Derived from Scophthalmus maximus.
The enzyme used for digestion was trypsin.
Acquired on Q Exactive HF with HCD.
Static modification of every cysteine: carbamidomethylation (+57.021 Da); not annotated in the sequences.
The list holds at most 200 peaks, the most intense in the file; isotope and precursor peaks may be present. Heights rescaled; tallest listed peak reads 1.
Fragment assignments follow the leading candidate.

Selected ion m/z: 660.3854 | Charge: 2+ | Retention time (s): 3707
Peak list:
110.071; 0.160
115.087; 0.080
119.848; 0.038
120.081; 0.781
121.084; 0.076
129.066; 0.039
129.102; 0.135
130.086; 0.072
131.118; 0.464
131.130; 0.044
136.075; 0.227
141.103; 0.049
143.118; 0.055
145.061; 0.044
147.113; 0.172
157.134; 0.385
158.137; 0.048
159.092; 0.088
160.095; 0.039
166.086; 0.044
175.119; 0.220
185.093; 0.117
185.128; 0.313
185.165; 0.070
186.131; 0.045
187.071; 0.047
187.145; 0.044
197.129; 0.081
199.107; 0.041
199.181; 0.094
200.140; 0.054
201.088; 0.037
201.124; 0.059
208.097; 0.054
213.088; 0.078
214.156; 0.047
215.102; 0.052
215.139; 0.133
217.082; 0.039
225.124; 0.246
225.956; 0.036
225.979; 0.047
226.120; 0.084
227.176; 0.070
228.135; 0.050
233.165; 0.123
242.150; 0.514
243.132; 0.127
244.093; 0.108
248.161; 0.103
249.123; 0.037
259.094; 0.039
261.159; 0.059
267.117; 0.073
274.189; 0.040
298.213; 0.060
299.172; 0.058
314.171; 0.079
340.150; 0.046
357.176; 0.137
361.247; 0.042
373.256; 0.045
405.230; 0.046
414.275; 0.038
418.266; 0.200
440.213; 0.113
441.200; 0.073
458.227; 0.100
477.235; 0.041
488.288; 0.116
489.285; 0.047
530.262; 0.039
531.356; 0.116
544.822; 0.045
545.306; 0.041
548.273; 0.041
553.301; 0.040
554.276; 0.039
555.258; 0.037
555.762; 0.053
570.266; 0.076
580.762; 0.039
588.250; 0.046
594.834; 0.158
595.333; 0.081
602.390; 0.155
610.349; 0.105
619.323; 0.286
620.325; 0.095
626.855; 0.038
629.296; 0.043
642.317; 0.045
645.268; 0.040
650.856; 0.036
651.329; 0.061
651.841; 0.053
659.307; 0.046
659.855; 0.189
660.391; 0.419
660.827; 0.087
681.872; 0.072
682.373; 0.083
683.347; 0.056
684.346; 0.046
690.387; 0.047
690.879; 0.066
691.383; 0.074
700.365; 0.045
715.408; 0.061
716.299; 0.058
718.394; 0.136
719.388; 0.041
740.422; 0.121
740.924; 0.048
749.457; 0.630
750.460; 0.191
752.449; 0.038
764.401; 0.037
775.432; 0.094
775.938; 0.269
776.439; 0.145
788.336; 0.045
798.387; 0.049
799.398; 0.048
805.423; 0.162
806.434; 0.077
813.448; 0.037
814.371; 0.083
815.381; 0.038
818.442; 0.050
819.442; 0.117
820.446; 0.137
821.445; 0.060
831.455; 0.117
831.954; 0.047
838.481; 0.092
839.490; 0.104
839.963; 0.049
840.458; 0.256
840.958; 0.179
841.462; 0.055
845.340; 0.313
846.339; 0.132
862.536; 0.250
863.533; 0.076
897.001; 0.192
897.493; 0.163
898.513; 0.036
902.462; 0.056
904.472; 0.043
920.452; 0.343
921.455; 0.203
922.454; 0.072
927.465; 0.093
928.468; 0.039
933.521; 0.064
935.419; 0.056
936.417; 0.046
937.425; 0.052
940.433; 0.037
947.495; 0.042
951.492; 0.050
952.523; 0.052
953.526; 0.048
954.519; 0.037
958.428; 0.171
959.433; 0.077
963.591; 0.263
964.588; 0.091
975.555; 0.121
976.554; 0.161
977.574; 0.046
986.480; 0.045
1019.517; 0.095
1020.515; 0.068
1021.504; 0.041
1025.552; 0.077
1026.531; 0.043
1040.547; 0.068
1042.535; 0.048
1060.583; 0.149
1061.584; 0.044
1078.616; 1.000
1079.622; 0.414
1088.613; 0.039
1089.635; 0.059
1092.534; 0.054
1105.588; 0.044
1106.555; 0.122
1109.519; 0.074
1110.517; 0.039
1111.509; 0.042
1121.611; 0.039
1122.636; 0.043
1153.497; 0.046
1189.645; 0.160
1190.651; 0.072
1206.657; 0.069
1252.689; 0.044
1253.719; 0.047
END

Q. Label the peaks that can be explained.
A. 120.081 [imm. F] | 121.084 [imm. F isotope] | 129.102 [y1-H2O] | 130.086 [y1-NH3] | 147.113 [y1] | 214.156 [a2] | 225.124 [b2-NH3] | 242.150 [b2] | 248.161 [y2] | 340.150 [b3-NH3] | 357.176 [b3] | 361.247 [y3] | 418.266 [y4] | 440.213 [b4-H2O] | 441.200 [b4-NH3] | 458.227 [b4] | 477.235 [internal-DTIF] | 531.356 [y5] | 553.301 [b5-H2O] | 594.834 [y11-H2O++] | 595.333 [y11-H2O++ isotope] | 602.390 [y6] | 700.365 [b6-H2O] | 749.457 [y7] | 750.460 [y7 isotope] | 862.536 [y8] | 863.533 [y8 isotope] | 963.591 [y9] | 964.588 [y9 isotope] | 1078.616 [y10] | 1079.622 [y10 isotope] | 1189.645 [y11-NH3] | 1190.651 [y11-NH3 isotope]

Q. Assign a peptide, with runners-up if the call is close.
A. {"LQDTIFALGLTK": "99%"}

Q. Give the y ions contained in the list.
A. y1, y2, y3, y4, y5, y6, y7, y8, y9 and y10.

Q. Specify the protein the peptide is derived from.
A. Leucine rich pentatricopeptide repeat containing (LRPPRC, A0A8D3CHV6), residues 843 to 854 (not unique: other genes encoding it, 1).

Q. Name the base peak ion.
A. That peak, m/z 1078.616, is y10: the last 10 residues (DTIFALGLTK), charge 1+.

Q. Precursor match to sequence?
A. The m/z calculates to 660.3821, so the error is +5.0 ppm.